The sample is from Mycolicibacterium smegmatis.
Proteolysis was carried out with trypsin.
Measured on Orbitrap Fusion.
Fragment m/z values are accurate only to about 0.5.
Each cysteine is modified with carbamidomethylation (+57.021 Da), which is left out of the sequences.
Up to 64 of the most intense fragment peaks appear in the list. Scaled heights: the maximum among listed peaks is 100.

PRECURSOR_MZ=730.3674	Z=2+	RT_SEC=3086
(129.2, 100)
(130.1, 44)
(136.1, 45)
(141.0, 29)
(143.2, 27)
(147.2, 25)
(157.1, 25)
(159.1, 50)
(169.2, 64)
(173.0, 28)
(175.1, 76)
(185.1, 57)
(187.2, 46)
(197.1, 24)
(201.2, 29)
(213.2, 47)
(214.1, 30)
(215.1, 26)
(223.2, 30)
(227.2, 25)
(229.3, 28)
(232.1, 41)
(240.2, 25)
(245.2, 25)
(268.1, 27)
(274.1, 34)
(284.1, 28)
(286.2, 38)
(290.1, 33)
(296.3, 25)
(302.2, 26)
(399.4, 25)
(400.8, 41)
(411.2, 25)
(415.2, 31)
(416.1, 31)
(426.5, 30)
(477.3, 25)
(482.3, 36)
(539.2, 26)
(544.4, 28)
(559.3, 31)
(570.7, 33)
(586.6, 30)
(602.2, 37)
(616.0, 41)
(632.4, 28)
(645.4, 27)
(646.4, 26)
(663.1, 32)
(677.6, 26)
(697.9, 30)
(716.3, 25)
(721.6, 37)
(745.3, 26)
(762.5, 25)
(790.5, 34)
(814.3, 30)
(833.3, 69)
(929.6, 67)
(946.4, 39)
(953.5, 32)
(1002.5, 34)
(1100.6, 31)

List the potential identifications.
IGDEVIAVADDNTK
Probability correct: 99%
Alternatives: nothing close

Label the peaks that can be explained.
  147.2 y1
  477.3 y4
  663.1 y6
  762.5 y7
  833.3 y8
  946.4 y9
  645.4 y12^2
  286.2 b3
  415.2 b4
  745.3 y7-NH3
  268.1 b3-H2O
  143.2 a2
  721.6 prec-H2O^2

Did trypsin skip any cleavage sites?
None.